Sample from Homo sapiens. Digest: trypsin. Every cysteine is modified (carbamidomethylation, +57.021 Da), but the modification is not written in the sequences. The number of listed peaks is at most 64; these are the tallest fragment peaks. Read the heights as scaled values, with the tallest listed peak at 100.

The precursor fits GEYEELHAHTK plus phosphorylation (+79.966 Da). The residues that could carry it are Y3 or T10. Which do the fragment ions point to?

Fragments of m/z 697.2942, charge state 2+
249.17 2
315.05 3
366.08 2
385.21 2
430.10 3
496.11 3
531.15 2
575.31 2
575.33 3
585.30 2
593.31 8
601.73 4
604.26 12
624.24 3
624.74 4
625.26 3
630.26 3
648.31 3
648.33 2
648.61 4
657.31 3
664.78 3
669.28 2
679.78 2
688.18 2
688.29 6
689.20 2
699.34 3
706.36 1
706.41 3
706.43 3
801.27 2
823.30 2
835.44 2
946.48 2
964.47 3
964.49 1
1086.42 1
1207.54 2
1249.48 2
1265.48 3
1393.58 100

Checked against b3 at 430.10, y5 at 593.31 and y6 at 706.41: Y3 fits, no fit for T10. The modification lies on Y3, hence GEY[Phospho]EELHAHTK.

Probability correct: 99%
Fragment matches: 385.21 (y3); 593.31 (y5); 706.41 (y6); 835.44 (y7); 964.49 (y8); 1207.54 (y9); 604.26 (y9(2+)); 430.10 (b3); 688.18 (b5); 801.27 (b6); 624.24 (b10(2+)); 575.31 (y5-H2O); 946.48 (y8-H2O); 648.31 (parent-H3PO4(2+)); 688.29 (parent-H2O(2+)); 1393.58 (parent)